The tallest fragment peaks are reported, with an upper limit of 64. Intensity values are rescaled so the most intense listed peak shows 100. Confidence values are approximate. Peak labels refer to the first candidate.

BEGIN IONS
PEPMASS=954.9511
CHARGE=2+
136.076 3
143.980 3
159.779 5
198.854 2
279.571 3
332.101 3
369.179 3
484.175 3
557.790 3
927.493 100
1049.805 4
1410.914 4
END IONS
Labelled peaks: 927.493 [y7], 136.076 [imm Y]
Candidate: QTLYTMEDSRDEHRK, 0.60; else something unlisted, 0.40

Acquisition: Sample origin: Homo sapiens. Conditions of this sample: material: cerebrospinal fluid. The digesting enzyme was trypsin. The instrument in this experiment was Q Exactive. Fragment m/z values are singly charged equivalents where a charge could be assigned, and as recorded otherwise.